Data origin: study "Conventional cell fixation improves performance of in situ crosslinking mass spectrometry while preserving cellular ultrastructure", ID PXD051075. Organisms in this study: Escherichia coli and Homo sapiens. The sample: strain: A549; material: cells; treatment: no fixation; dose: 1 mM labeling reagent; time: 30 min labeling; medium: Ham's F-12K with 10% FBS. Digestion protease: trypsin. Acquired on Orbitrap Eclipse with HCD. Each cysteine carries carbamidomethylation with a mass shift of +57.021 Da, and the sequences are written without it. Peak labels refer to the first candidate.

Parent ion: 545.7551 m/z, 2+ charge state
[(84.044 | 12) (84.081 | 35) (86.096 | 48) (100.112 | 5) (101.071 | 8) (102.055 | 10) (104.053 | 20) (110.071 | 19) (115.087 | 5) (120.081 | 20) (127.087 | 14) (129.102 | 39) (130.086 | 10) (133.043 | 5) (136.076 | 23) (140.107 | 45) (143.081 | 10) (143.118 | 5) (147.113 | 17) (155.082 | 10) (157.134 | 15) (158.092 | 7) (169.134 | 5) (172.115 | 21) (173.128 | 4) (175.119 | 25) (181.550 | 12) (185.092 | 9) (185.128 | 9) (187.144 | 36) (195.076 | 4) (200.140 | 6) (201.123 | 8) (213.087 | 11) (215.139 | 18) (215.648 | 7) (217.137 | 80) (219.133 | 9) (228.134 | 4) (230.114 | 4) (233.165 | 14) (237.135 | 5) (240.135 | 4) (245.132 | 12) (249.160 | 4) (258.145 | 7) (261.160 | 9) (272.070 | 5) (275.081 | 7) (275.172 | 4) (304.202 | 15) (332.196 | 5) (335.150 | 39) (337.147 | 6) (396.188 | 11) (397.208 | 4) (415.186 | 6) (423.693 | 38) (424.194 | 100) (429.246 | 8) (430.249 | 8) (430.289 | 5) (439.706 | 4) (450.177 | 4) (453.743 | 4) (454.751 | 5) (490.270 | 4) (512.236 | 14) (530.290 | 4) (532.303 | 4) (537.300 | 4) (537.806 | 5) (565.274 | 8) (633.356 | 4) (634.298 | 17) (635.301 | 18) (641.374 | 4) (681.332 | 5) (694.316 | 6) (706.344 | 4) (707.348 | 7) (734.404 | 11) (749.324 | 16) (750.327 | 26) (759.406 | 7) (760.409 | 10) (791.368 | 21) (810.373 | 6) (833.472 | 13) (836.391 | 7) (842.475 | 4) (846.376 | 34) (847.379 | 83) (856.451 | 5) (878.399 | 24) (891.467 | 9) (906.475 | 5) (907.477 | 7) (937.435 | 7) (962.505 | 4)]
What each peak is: 175.12 is y1 +R | 335.15 is y2 +C | 450.18 is y3 +D | 634.30 is y4 +K[+56.0262] | 749.32 is y5 +D | 846.38 is y6 +P | 423.69 is y6 2+ | 245.13 is b2 +ML | 158.09 is y1-NH3 | 217.14 is a2 | 397.21 is PDK[+56.0262] internal | 415.19 is DK[+56.0262]D internal | 512.24 is PDK[+56.0262]D internal | 86.10 is imm(L/I) | 104.05 is imm(M) | 133.04 is imm(C(cam))
Ranking:
#1 MLPDK[+56.0262]DCR: 0.90
Modified residues: propionylation on K5
Formula: C44H75N13O15S2
Share of listed intensity explained: 27%
Bond coverage: 6 of 7
Observed mass: 1089.496 Da